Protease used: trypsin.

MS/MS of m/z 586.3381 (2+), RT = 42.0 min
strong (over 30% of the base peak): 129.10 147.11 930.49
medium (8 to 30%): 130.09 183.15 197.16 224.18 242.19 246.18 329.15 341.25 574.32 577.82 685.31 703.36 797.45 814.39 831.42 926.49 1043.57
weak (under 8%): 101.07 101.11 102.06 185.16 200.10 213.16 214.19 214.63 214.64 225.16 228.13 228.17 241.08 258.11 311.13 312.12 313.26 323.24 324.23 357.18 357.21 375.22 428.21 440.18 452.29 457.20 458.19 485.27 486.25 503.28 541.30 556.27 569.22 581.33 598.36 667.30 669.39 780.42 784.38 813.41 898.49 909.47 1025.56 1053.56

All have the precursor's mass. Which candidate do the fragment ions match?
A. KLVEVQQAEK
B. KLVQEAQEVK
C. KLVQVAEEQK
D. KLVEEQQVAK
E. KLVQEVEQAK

Answer: B
Totals of matched b and y ions: 7 for A, 16 for B, 8 for C, 7 for D and 10 for E.

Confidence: very high
Identified fragments:
| m/z | ion |
|---|---|
| 101.07 | imm. Q |
| 101.11 | a1 |
| 102.06 | imm. E |
| 129.10 | y1-H2O |
| 130.09 | y1-NH3 |
| 147.11 | y1 |
| 185.16 | int LV-CO |
| 200.10 | int AQ |
| 213.16 | int LV |
| 214.19 | a2 |
| 224.18 | b2-H2O |
| 225.16 | b2-NH3 |
| 228.13 | int VQ |
| 228.17 | y2-H2O |
| 242.19 | b2 |
| 246.18 | y2 |
| 258.11 | int QE |
| 311.13 | int QEA-H2O |
| 313.26 | a3 |
| 323.24 | b3-H2O |
| 324.23 | b3-NH3 |
| 329.15 | int QEA |
| 341.25 | b3 |
| 357.18 | int VQE |
| 357.21 | y3-H2O |
| 375.22 | y3 |
| 428.21 | int VQEA |
| 452.29 | b4-NH3 |
| 457.20 | int QEAQ |
| 458.19 | int EAQE |
| 485.27 | y4-H2O |
| 486.25 | y4-NH3 |
| 503.28 | y4 |
| 574.32 | y5 |
| 577.82 | parent-NH3++ |
| 581.33 | b5-NH3 |
| 598.36 | b5 |
| 669.39 | b6 |
| 703.36 | y6 |
| 780.42 | b7-NH3 |
| 797.45 | b7 |
| 813.41 | y7-H2O |
| 814.39 | y7-NH3 |
| 831.42 | y7 |
| 898.49 | a8 |
| 909.47 | b8-NH3 |
| 926.49 | b8 |
| 930.49 | y8 |
| 1025.56 | b9 |
| 1043.57 | y9 |